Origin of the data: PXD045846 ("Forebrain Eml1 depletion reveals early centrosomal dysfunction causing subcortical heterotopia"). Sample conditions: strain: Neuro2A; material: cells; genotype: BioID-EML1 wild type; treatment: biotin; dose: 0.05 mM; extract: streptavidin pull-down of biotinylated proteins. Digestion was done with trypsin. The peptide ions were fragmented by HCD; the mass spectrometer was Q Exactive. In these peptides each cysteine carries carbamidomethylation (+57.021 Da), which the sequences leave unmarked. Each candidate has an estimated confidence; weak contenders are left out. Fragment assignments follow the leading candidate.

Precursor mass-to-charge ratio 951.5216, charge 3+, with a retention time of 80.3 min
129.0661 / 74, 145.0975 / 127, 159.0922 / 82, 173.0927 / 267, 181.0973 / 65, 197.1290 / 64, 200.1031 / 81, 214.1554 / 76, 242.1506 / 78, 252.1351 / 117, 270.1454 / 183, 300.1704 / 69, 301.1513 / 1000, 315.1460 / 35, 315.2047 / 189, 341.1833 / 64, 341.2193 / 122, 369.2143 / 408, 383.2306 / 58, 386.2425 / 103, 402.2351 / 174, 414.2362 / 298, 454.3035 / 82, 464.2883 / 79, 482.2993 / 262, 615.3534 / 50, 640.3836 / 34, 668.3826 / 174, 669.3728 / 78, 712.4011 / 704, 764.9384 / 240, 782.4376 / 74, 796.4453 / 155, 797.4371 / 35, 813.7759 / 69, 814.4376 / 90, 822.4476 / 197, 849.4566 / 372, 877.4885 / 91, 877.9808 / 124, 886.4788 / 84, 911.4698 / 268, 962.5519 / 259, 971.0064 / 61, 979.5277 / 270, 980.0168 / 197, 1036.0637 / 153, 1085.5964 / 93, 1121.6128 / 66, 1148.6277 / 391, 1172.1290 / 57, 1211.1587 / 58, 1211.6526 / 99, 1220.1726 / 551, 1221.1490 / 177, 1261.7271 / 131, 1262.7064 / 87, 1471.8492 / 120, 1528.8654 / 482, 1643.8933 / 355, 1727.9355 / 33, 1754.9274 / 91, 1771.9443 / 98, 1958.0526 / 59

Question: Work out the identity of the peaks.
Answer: y3 315.20; y4 402.24; y6 615.35; y7 712.40; y8 849.46; y9 962.55; y10 1148.63; y11 1261.73; y13 1471.85; y14 1528.87; y14++ 764.94; y15 1643.89; y15++ 822.45; y16 1771.94; y16++ 886.48; y17 1958.05; y17++ 979.53; y18++ 1036.06; y19++ 1085.60; y22++ 1220.17; b2 173.09; b3 301.15; b4 414.24; b8 782.44; y5-H2O++ 242.15; y16-NH3 1754.93; y16-H2O++ 877.49; y16-NH3++ 877.98; y17-NH3++ 971.01; y22-H2O++ 1211.16; y22-NH3++ 1211.65; a2 145.10; a4 386.24; internal AQ 200.10; internal PTA-H2O 252.14; internal PTA 270.15; internal LW 300.17; internal WQ 315.15; internal PTAV 369.21; internal LPTA 383.23; internal PTAVL 482.30; internal PTAVLW 668.38; W immonium 159.09

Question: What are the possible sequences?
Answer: TAQLPTAVLWQN[Deamidated]GPLLWIHPNVSPAK 99%

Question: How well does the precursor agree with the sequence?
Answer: Using the theoretical m/z of 951.5201, one obtains an error of +1.6 ppm.

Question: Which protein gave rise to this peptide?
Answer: Putative gag-pol protein (gag-pol, A0A346I7J8), residues 511 to 536; it is shared, with other genes numbering 3.